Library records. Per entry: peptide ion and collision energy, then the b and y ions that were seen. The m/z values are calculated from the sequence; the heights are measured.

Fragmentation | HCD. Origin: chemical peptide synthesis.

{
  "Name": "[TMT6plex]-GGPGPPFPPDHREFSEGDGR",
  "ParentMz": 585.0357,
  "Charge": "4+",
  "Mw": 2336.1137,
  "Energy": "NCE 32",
  "moz": [175.119,232.140,344.213,404.189,467.876,498.287,500.227,581.601,595.271,613.952,652.784,701.311,749.837,823.371,839.461,871.898],
  "intensity": [2,18,5,3,2,100,21,1,31,3,4,16,45,6,13,27],
  "assignment": ["y1","y2","b2","y4","y12+++","b4","y13+++","y15+++","y10++","y16+++","y11++","y12++","y13++","y14++","b7","y15++"]
}

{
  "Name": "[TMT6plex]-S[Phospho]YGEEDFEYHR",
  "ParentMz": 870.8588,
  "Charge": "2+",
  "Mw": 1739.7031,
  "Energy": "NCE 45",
  "moz": [175.119,312.178,397.169,475.241,604.284,751.352,866.379,990.365,995.422],
  "intensity": [100,18,9,28,4,34,5,2,3],
  "assignment": ["y1","y2","b1","y3","y4","y5","y6","b6","y7"]
}

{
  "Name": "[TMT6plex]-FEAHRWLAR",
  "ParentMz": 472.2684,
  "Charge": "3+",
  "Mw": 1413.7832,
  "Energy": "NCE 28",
  "moz": [175.119,246.156,351.214,357.692,359.240,377.239,419.743,435.743,455.262,506.281,519.783,528.782,545.319,577.318,585.325,620.843,714.377,1056.558],
  "intensity": [100,14,12,10,20,16,11,40,64,83,15,18,81,72,38,52,14,4],
  "assignment": ["y1","y2","y5++","b4++","y3","b1","y6++","b5++","y7++","b2","y8++","b6++","y4","b3","b7++","b8++","b4","b6"]
}

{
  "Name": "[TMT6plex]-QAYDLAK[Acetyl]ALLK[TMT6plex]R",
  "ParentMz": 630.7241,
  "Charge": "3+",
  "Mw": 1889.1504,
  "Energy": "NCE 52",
  "moz": [175.119,358.229,429.266,500.347,532.377,592.329,707.356,758.545,820.440,829.582,891.477,999.688,1061.583,1070.725],
  "intensity": [57,70,49,4,3,18,100,5,21,8,18,4,4,5],
  "assignment": ["y1","b1","b2","y6++","y2","b3","b4","y4","b5","y5","b6","y6","b7","y7"]
}

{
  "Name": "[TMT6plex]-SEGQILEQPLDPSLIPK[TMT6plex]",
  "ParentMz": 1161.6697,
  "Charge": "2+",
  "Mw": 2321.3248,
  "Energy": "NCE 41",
  "moz": [317.202,376.276,446.245,473.328,503.266,586.413,631.325,744.409,857.493,883.581,986.536,1003.572,1114.594,1439.758],
  "intensity": [9,15,12,100,10,6,54,34,18,5,17,5,10,1],
  "assignment": ["b1","y1","b2","y2","b3","y3","b4","b5","b6","y6","b7","y16++","b8","b11"]
}

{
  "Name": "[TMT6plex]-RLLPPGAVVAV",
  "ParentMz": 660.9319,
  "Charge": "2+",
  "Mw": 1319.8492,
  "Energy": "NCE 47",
  "moz": [118.086,189.123,386.271,403.776,432.287,467.805,499.355,517.340,566.874,612.439,863.566,934.604,935.592,1033.672],
  "intensity": [14,23,29,20,100,74,13,14,1,28,34,50,16,8],
  "assignment": ["y1","y2","b1","b5++","b6++","b7++","b2","b8++","b9++","b3","b6","b7","y10","b8"]
}

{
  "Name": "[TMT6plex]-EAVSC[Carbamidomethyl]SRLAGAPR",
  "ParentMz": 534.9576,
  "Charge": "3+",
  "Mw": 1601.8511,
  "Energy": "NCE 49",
  "moz": [175.119,272.172,343.209,359.213,400.230,414.246,430.250,471.267,510.261,529.318,537.777,566.803,584.352,616.350,622.830,630.832,776.381,863.413,1074.547],
  "intensity": [49,20,5,69,20,1,100,31,7,46,1,1,19,21,2,3,9,5,3],
  "assignment": ["y1","y2","y3","b1","y4","y8++","b2","y5","b7++","b3","y10++","b8++","y6","b4","y12++","b10++","b5","b6","y10"]
}

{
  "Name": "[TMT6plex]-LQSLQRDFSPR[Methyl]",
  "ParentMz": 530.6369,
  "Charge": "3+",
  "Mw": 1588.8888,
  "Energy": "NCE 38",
  "moz": [189.135,286.187,343.254,373.219,396.212,460.241,471.313,478.298,516.783,520.288,535.811,558.345,560.299,609.346,624.328,635.315,652.862,671.429,701.388,799.488],
  "intensity": [51,27,30,30,6,6,51,16,7,94,82,100,10,19,26,47,53,32,8,10],
  "assignment": ["y1","y2","b1","y3","y6++","y7++","b2","b6++","y8++","y4","b7++","b3","y9++","b8++","y10++","y5","b9++","b4","b10++","b5"]
}

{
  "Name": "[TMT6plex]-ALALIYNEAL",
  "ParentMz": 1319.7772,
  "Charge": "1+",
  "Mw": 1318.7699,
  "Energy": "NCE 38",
  "moz": [301.207,414.291,485.328,598.413,711.497,874.560,988.603,1117.646],
  "intensity": [29,42,100,75,21,4,3,1],
  "assignment": ["b1","b2","b3","b4","b5","b6","b7","b8"]
}

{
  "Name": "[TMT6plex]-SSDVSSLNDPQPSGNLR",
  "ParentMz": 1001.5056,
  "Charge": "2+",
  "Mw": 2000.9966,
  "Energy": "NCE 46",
  "moz": [175.119,288.203,317.202,402.246,404.234,459.267,519.261,546.299,618.330,643.352,649.328,705.362,792.394,868.464,905.478,1019.521,1134.548],
  "intensity": [41,9,22,2,12,5,100,2,13,11,1,11,7,41,2,2,3],
  "assignment": ["y1","y2","b1","y3","b2","y4","b3","y5","b4","y6","y12++","b5","b6","y8","b7","b8","b9"]
}

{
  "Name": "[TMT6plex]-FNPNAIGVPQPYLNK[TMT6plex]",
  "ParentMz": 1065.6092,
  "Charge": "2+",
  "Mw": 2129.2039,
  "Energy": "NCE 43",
  "moz": [376.276,377.239,490.319,491.282,588.334,603.403,702.377,766.466,773.414,863.519,886.498,943.520,1042.588,1088.630],
  "intensity": [43,74,43,100,15,36,48,9,59,74,24,44,9,26],
  "assignment": ["y1","b1","y2","b2","b3","y3","b4","y4","b5","y5","b6","b7","b8","y7"]
}

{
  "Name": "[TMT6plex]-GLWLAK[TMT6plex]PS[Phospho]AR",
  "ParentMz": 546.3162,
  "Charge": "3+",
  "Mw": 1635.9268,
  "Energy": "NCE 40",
  "moz": [175.119,246.156,287.192,400.276,564.371,586.355,699.439,770.476],
  "intensity": [53,16,15,26,100,33,19,13],
  "assignment": ["y1","y2","b1","b2","b6++","b3","b4","b5"]
}

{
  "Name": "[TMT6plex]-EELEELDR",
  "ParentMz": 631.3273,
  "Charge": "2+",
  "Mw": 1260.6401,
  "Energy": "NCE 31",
  "moz": [175.119,290.146,359.213,403.230,488.255,532.273,601.339,661.315,730.382,774.399,859.425,903.442,972.509,1087.536],
  "intensity": [100,4,14,22,18,16,15,4,25,9,30,8,8,35],
  "assignment": ["y1","y2","b1","y3","b2","y4","b3","y5","b4","y6","b5","y7","b6","b7"]
}